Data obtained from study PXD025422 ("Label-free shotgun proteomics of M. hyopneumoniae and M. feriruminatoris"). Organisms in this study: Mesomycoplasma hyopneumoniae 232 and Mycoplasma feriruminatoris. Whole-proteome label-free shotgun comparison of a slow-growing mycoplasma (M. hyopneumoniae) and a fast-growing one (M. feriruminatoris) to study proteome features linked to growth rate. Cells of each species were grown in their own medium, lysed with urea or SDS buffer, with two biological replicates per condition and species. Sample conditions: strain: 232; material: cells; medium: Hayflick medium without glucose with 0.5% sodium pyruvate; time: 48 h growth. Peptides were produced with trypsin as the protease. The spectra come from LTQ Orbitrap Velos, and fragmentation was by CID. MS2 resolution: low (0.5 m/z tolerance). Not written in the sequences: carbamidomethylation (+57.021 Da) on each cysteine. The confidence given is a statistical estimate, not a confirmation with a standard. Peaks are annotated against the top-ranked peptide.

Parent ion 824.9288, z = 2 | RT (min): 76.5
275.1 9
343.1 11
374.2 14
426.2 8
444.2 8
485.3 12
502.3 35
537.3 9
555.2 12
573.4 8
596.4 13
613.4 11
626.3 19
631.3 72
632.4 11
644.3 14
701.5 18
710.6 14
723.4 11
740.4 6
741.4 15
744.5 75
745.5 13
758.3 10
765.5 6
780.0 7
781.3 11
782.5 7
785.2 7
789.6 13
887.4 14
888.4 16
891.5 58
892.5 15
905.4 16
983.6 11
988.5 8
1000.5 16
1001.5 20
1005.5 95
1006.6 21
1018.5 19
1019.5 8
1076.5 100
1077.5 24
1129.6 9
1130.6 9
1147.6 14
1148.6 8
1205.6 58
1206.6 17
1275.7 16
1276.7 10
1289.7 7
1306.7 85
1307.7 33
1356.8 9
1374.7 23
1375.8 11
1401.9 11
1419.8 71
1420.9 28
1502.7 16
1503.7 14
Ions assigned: 275.1: y2; 343.1: b3; 374.2: y3; 426.2: b4-H2O; 444.2: b4; 485.3: y4-NH3; 502.3: y4; 573.4: b5; 613.4: y5-H2O; 626.3: b6-H2O; 631.3: y5; 632.4: y5 M+1; 644.3: b6; 701.5: y12-H2O 2+; 710.6: y12 2+; 740.4: b7-H2O; 741.4: b7-NH3; 744.5: y6; 745.5: y6 M+1; 758.3: b7; 765.5: y13-H2O 2+; 887.4: b8-H2O; 888.4: b8-NH3; 891.5: y7; 892.5: y7 M+1; 905.4: b8; 988.5: y8-NH3; 1000.5: b9-H2O; 1001.5: b9-NH3; 1005.5: y8; 1006.6: y8 M+1; 1018.5: b9; 1019.5: b9 M+1; 1076.5: y9; 1077.5: y9 M+1; 1129.6: b10-H2O; 1130.6: b10-NH3; 1147.6: b10; 1148.6: b10 M+1; 1205.6: y10; 1206.6: y10 M+1; 1275.7: b11; 1276.7: b11 M+1; 1289.7: y11-NH3; 1306.7: y11; 1307.7: y11 M+1; 1356.8: b12-H2O; 1374.7: b12; 1375.8: b12 M+1; 1419.8: y12; 1420.9: y12 M+1; 1502.7: b13; 1503.7: b13 M+1
ID: TQLTEANFLEQVQK (0.99)
Formula: C72H117N19O25
Explained intensity: 92%
Source protein: Pyrimidine-nucleoside phosphorylase (deoA, Q601A4)
Protein's organism: Mesomycoplasma hyopneumoniae
Order not shown by the fragments: T1-Q2